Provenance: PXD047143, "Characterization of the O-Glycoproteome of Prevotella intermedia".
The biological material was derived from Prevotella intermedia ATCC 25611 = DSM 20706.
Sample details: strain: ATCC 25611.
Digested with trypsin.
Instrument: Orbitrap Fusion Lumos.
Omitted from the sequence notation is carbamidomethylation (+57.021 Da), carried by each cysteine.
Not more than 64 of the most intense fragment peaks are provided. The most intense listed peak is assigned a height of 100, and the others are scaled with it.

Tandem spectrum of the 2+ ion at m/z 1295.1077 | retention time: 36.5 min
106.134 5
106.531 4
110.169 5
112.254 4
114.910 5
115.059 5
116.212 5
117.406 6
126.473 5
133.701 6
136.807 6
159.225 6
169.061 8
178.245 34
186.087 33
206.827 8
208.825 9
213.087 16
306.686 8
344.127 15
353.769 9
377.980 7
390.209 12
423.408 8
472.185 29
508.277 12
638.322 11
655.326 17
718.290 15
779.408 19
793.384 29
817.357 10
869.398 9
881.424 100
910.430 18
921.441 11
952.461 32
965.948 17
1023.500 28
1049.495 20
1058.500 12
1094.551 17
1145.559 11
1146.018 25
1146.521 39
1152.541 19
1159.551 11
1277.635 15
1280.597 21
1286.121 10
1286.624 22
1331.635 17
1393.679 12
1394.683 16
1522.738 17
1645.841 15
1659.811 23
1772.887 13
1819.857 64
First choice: GQIPDMQPAEEIQEAAPEQHSQR - 0.99
PTMs: none | Elemental formula: C107H169N33O40S | Calculated mass: 2588.1925 Da | Precursor error: +3.2 ppm | Explained intensity: 53% | Bond coverage: 11 of 22 | Neutral mass: 2588.201 Da | Order taken from the database: G1-Q2, P4-Q7, P8-E11, P17-E18, Q19-H20, S21-R23
Peaks accounted for:
390.209 y3
655.326 y5
881.424 y7
952.461 y8
1023.500 y9
1152.541 y10
1280.597 y11
1393.679 y12
1819.857 y16
910.430 y16²⁺
1146.018 y20²⁺
186.087 b2
965.948 y17-NH3²⁺
169.061 b2-NH3
213.087 int(PD)
344.127 int(PDM)
472.185 int(PDMQ)
1146.521 y20²⁺ 13C
1394.683 y12 13C